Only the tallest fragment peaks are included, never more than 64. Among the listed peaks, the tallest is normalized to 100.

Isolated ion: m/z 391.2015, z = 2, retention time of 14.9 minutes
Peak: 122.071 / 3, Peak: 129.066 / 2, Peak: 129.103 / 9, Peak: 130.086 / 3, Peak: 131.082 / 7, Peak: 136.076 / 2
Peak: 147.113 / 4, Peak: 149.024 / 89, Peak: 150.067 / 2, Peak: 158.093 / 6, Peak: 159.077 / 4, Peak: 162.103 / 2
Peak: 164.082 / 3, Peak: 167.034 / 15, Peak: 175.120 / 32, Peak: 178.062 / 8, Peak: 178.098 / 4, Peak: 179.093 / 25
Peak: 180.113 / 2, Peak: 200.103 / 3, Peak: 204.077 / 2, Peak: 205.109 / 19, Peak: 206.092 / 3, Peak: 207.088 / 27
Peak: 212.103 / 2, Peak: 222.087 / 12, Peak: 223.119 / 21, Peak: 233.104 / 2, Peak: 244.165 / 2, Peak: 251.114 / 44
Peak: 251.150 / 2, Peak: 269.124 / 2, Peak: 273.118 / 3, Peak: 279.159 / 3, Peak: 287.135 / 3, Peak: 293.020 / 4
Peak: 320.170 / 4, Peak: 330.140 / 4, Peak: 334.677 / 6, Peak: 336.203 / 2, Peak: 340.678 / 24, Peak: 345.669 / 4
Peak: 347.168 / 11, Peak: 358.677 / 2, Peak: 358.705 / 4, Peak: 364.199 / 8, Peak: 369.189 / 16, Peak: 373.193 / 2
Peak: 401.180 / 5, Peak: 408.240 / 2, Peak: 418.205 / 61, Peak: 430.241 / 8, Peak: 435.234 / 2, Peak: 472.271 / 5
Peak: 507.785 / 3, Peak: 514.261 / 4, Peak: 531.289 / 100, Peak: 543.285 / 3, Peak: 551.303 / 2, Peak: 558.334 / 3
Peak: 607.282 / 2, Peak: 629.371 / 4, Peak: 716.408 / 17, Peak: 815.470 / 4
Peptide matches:
1) (+26)-HSLADGR, probability 75%
2) other, probability 25%
Measured neutral mass: 780.388 Da
Assigned peaks:
y1 +R: 175.120
y3 +DG: 347.168
y4 +A: 418.205
y5 +L: 531.289
b1 +(+26)-H: 164.082
b2 +S: 251.114
b3 +L: 364.199
b4 +A: 435.234
b6 +DG: 607.282
y1-NH3: 158.093
y3-NH3: 330.140
y4-NH3: 401.180
y5-NH3: 514.261
b2-H2O: 233.104
a2: 223.119
a3: 336.203

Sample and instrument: Organism(s): Chlamydomonas reinhardtii. Protease for the digest: trypsin. MS used: Orbitrap Exploris 480.